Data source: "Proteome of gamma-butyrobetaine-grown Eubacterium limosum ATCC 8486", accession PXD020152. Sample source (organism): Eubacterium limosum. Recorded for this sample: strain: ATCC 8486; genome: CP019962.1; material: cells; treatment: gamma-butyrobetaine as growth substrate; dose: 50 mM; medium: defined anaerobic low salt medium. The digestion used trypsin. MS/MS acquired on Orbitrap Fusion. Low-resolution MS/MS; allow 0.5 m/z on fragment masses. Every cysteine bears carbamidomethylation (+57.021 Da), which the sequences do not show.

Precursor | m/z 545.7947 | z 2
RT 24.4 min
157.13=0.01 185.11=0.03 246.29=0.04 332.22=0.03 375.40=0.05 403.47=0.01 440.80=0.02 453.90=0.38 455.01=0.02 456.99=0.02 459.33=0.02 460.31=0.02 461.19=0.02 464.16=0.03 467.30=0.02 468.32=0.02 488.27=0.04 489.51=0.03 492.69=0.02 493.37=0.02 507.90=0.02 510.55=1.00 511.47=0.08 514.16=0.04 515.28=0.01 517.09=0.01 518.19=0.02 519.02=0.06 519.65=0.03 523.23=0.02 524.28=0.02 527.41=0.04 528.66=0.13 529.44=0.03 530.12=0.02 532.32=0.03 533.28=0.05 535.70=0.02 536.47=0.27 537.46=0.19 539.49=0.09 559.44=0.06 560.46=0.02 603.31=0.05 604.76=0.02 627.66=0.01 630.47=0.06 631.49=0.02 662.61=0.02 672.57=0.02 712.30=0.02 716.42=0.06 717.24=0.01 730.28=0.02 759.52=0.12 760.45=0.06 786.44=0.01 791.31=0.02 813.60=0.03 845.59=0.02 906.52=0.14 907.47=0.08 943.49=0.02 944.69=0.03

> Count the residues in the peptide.
The peptide is 10 residues long.

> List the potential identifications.
AIM(ox)EAAIEVK (confidence 99%)

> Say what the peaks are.
ion	m/z
b2+	185.11
y2+	246.29
b3+	332.22
y3+	375.40
y8++	453.90
y4+	488.27
y9++	510.55
b5+	532.32
y5+	559.44
y5+ 13C	560.46
b6+	603.31
y6+	630.47
y6+ 13C	631.49
b7+	716.42
b7+ 13C	717.24
y7+	759.52
y7+ 13C	760.45
b8+	845.59
y8+	906.52
y8+ 13C	907.47
b9+	944.69

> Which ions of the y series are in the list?
y2, y3, y4, y5, y6, y7, y8 and y9.

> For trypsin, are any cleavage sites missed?
No missed sites.